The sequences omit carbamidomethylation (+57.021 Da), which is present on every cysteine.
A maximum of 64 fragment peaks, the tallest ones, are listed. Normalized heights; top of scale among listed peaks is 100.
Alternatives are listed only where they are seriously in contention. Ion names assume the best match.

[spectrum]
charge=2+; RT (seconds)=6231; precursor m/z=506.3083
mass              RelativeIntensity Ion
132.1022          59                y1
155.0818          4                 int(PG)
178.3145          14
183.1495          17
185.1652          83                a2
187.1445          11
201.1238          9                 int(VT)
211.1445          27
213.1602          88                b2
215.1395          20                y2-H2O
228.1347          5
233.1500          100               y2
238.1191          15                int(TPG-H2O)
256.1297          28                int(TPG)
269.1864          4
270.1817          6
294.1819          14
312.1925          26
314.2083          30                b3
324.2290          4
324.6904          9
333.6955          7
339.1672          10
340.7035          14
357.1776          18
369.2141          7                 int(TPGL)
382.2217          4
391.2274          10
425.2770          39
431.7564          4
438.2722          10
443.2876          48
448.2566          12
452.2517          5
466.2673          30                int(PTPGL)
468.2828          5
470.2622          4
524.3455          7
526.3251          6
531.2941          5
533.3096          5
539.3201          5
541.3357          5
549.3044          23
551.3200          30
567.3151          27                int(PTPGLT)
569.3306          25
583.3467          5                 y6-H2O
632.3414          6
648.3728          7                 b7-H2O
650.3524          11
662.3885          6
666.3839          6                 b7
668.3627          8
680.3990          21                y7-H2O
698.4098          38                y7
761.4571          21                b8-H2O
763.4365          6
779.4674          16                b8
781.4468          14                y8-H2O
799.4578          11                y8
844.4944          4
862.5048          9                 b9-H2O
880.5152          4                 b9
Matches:
* LVTPTPGLTL	fairly confident, 95%
Modifications: none
Monoisotopic mass: 1010.6012 Da
Error: +0.8 ppm
Share of listed intensity explained: 58%
Neutral mass: 1010.602 Da
Specificity: one end was not made by the enzyme
Order not fixed by the main ion series: L1-V2, P4-G7

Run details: The sample originates from Homo sapiens. Conditions of this sample: method: Orbitrap Fusion Lumos, trypsin digest, EThcD. Proteolysis was carried out with trypsin. Fragmentation type: HCD.